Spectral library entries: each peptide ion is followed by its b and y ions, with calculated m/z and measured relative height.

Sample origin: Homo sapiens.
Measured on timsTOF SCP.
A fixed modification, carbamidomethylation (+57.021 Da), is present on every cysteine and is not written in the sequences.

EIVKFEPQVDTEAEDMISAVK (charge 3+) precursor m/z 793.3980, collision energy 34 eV
243.134	708	b2
404.250	626	y4
486.263	588	b8++
517.334	209	y5
535.798	898	b9++
593.311	519	b10++
643.835	797	b11++
648.375	285	y6
654.803	727	y12++
704.337	999	y13++
708.356	734	b12++
743.875	809	b13++
746.408	398	b6
763.402	297	y7
808.396	803	b14++
816.893	348	y15++
843.461	386	b7
892.444	550	y8
963.482	405	y9
971.520	607	b8
1070.588	177	b9
1092.524	322	y10

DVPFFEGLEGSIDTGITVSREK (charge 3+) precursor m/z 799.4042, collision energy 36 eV
215.103	353	b2
312.155	328	b3
459.224	361	b4
519.289	386	y4
553.296	339	y10++
606.292	299	b5
618.357	426	y5
681.865	999	y13++
719.405	314	y6
735.335	292	b6
746.386	314	y14++
802.928	285	y15++
831.439	404	y16++
832.489	137	y7
889.510	231	y8
895.960	353	y17++
969.494	368	y18++
1043.029	393	y19++
1091.504	307	b10
1091.555	303	y20++
1105.585	137	y10

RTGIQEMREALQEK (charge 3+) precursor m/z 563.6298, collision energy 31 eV
276.155	769	y2
428.262	410	b4
502.763	805	y8++
517.298	510	y4
551.277	740	b9++
556.320	251	b5
586.796	762	b10++
588.335	395	y5
631.314	331	y10++
643.338	999	b11++
685.363	589	b6
707.367	661	b12++
717.378	862	y6
771.888	668	b13++
816.403	546	b7
873.479	331	y7

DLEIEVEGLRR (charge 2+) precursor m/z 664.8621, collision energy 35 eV
331.220	999	y2
358.161	657	b3
471.245	714	b4
501.326	742	y4
600.288	457	b5
630.368	913	y5
729.437	628	y6
828.399	590	b7
858.479	742	y7
885.420	542	b8
971.563	352	y8
1154.605	276	b10

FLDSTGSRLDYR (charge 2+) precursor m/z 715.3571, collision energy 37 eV
338.182	999	y2
453.209	443	y3
566.293	346	y4
864.421	307	b8
1092.532	250	b10

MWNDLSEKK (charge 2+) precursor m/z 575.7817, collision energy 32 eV
275.208	740	y2
318.127	185	b2
404.250	414	y3
432.170	340	b3
491.282	614	y4
547.197	170	b4
604.366	548	y5
719.393	555	y6
747.313	614	b6
833.436	999	y7
1004.451	296	b8
1019.516	710	y8

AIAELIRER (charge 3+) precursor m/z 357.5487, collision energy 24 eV
304.162	500	y2
343.719	463	y5++
408.240	702	y6++
443.759	999	y7++
500.301	552	y8++
686.431	416	y5

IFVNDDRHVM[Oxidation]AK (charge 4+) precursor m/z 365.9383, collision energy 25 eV
218.150	531	y2
261.160	585	b2
365.185	679	y3
436.724	905	y7++
464.254	835	y4
494.237	757	y8++
551.259	835	y9++
600.793	999	y10++
601.313	187	y5
757.414	492	y6
872.441	531	y7
987.468	780	y8

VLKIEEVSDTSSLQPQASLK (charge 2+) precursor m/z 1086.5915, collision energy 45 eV
583.381	712	b5
643.377	999	y6
712.424	931	b6
771.436	931	y7
811.492	657	b7
884.520	753	y8
1058.584	534	y10
1274.659	630	y12

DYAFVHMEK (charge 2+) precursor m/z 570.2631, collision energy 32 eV
276.155	360	y2
279.098	443	b2
350.135	532	b3
407.196	567	y3
497.203	426	b4
544.255	999	y4
596.271	414	b5
643.323	479	y5
733.330	698	b6
790.392	520	y6
861.429	904	y7

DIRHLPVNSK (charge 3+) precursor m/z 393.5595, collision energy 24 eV
234.145	556	y2
348.188	54	y3
385.219	502	b3
416.245	567	b7++
447.256	330	y4
516.783	410	b9++
522.278	502	b4
544.309	999	y5
635.362	292	b5
831.484	356	b7